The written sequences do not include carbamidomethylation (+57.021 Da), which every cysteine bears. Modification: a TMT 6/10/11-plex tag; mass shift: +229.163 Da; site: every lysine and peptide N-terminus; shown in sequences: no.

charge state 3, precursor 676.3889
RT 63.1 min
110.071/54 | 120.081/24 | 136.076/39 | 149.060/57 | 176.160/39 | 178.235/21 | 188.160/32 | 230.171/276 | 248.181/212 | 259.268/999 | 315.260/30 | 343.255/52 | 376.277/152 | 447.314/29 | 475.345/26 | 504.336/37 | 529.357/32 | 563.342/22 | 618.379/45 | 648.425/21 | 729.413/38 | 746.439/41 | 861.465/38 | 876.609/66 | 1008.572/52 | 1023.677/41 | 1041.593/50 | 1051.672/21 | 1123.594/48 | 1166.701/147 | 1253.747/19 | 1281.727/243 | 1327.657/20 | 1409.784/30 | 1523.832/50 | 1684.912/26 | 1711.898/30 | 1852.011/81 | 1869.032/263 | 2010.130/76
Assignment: LKGFFDDQNQK
Confidence: very high
Modified residues: only the fixed ones
Chemical formula: C84[13C]12H150N19[15N]3O25
Theoretical neutral mass: 2026.1456 Da
Precursor error: -0.4 ppm
Share of listed intensity explained: 37%
Backbone bonds with an ion: 8 of 10
From protein: Putative antitoxin YutD (yutD, O32127)
Observed mass: 2026.145 Da
Order taken from the database: G3-F5
Annotated peaks:
110.071/54 "?" | 120.081/24 "imm F" | 136.076/39 "?" | 149.060/57 "?" | 176.160/39 "?" | 178.235/21 "?" | 188.160/32 "?" | 230.171/276 "intact tag" | 248.181/212 "?" | 259.268/999 "?" | 315.260/30 "a1" | 343.255/52 "b1" | 376.277/152 "y1" | 447.314/29 "?" | 475.345/26 "?" | 504.336/37 "y2" | 529.357/32 "?" | 563.342/22 "?" | 618.379/45 "y3" | 648.425/21 "?" | 729.413/38 "y4-NH3" | 746.439/41 "y4" | 861.465/38 "y5" | 876.609/66 "?" | 1008.572/52 "?" | 1023.677/41 "a5" | 1041.593/50 "?" | 1051.672/21 "b5" | 1123.594/48 "?" | 1166.701/147 "b6" | 1253.747/19 "?" | 1281.727/243 "b7" | 1327.657/20 "y9" | 1409.784/30 "b8" | 1523.832/50 "b9" | 1684.912/26 "y10" | 1711.898/30 "?" | 1852.011/81 "?" | 1869.032/263 "?" | 2010.130/76 "?"

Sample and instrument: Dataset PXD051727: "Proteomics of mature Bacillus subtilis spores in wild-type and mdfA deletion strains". Sample species: Bacillus subtilis PY79. Experimental condition: strain: PY79; material: mature spores; extract: high pH reversed-phase peptide fraction; fraction: 7. The peptides result from digestion with trypsin. The data come from Orbitrap Fusion.